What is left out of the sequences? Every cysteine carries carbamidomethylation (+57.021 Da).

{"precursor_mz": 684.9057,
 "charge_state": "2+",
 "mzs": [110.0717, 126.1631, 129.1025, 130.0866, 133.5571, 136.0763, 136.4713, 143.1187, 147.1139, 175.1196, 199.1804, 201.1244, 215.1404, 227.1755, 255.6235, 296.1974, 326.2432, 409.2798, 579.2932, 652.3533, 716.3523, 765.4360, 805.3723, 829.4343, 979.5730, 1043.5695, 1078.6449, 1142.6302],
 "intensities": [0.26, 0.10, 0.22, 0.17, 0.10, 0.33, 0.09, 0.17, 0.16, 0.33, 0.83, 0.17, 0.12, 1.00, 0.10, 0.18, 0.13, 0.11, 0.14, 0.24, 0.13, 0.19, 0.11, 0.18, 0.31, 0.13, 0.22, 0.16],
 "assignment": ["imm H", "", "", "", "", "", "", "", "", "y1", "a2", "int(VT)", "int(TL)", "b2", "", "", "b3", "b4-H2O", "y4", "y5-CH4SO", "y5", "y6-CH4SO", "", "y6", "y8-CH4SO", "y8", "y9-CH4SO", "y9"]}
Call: ILVTLLHEM(+15.99)KR
ID confidence: 99%
Alternative assignments: nothing close
Mods: oxidation on M9 | Theoretical neutral mass: 1367.7959 Da | Share of listed intensity explained: 73% | Protein match: Acetyl-CoA acetyltransferase (phaA, P14611) | Residues: 358-368 | Order not fixed by the main ion series: T4-L5, E8-K10

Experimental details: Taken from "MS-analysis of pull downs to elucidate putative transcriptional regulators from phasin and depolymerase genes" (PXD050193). Taxonomy: Cupriavidus necator H16. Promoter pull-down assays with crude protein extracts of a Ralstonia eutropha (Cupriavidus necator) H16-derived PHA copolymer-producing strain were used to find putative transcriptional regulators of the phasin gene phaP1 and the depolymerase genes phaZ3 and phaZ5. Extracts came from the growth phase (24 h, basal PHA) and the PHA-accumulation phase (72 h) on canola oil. Recorded for this sample: strain: Re2058/pCB113 (derived from H16); material: promoter pull-down eluate from crude protein extract; medium: mineral salts medium with canola oil and urea; treatment: promoter DNA pull-down. Proteins were cut into peptides with trypsin. The measurements were made on Q Exactive HF. Fragment m/z values are singly charged equivalents where a charge could be assigned, and as recorded otherwise.